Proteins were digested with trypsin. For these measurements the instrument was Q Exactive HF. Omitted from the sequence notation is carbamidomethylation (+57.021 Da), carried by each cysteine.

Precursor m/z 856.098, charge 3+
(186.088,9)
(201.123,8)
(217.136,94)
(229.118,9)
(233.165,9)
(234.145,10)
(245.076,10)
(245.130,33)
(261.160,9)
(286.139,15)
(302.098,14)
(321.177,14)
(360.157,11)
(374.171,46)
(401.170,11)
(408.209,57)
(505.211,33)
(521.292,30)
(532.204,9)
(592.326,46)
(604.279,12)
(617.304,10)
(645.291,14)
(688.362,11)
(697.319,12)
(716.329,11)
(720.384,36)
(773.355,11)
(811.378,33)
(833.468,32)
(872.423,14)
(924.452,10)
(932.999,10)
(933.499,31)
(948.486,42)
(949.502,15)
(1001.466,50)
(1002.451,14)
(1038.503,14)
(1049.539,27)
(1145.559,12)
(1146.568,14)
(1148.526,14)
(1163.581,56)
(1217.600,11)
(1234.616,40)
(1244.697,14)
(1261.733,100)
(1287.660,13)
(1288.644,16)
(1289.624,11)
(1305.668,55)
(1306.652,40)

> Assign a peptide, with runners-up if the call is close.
{"MIDEGVAGVEFIAANTDIQALSSSK": 0.99}

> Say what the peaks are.
int(AN) at 186.088; int(LS) at 201.123; a(2) at 217.136; int(ID) at 229.118; int(FI-CO) at 233.165; y(2) at 234.145; int(DE) at 245.076; b(2) at 245.130; int(FI) at 261.160; int(EGV) at 286.139; int(DEG) at 302.098; y(3) at 321.177; b(3) at 360.157; y(4) at 408.209; y(5) at 521.292; y(6) at 592.326; b(6) at 645.291; b(7) at 716.329; y(7) at 720.384; b(8) at 773.355; y(8) at 833.468; b(9) at 872.423; y(9) at 948.486; b(10) at 1001.466; y(10) at 1049.539; y(11)-H2O at 1145.559; y(11)-NH3 at 1146.568; b(11) at 1148.526; y(11) at 1163.581; y(12)-NH3 at 1217.600; y(12) at 1234.616; y(13)-H2O at 1287.660; y(13)-NH3 at 1288.644; y(13) at 1305.668